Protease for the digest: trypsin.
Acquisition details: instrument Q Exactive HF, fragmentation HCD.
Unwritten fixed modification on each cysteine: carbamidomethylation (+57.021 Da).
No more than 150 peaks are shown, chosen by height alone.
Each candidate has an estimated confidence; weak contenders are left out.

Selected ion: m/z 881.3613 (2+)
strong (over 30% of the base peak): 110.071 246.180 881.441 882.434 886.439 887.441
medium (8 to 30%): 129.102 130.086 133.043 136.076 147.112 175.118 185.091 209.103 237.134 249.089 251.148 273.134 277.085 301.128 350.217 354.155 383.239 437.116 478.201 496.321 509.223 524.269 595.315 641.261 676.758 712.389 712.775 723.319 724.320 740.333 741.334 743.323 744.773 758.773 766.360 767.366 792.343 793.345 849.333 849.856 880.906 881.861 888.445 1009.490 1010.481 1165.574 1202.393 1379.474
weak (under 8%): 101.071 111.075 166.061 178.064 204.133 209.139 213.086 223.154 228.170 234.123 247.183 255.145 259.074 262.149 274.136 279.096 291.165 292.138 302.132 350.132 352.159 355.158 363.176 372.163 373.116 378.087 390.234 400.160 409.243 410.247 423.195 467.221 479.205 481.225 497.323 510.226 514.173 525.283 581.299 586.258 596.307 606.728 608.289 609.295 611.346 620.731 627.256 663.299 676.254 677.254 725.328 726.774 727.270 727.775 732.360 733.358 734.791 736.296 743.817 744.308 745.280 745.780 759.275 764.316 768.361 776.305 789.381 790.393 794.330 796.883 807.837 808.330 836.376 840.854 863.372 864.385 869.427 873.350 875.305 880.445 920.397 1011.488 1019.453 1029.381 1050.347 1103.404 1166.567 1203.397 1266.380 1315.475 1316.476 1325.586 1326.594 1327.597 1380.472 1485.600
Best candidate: M[+15.9949]ECCGVCHTDLHVK
Confidence: very high, 99%
Chemical formula: C69H112N22O24S4 | Calculated mass: 1760.7103 Da | Mass error: -1.3 ppm | Backbone bonds with an ion: 11 of 13 | Residues whose order the peaks leave open: G5-V6, C7-H8
Annotated peaks: 110.071 -> H immonium; 111.075 -> H immonium M+1; 129.102 -> y1-H2O; 130.086 -> y1-NH3; 133.043 -> C(cam) immonium; 147.112 -> y1; 213.086 -> b2-CH4SO; 228.170 -> y2-H2O; 246.180 -> y2; 247.183 -> y2 M+1; 249.089 -> a2; 259.074 -> b2-H2O; 277.085 -> b2; 350.217 -> int. LHV; 373.116 -> b3-CH4SO; 378.087 -> int. CCG; 383.239 -> y3; 437.116 -> b3; 467.221 -> int. HTDL; 496.321 -> y4; 497.323 -> y4 M+1; 514.173 -> int. CHTD; 611.346 -> y5; 663.299 -> y11++; 712.389 -> y6; 743.323 -> y12++; 758.773 -> b12++; 759.275 -> b12++ M+1; 807.837 -> y13++; 1009.490 -> y8; 1165.574 -> y10; 1202.393 -> b10-CH4SO; 1203.397 -> b10-CH4SO M+1; 1266.380 -> b10; 1315.475 -> b11-CH4SO; 1316.476 -> b11-CH4SO M+1; 1325.586 -> y11; 1326.594 -> y11 M+1; 1327.597 -> y11 M+2; 1379.474 -> b11; 1380.472 -> b11 M+1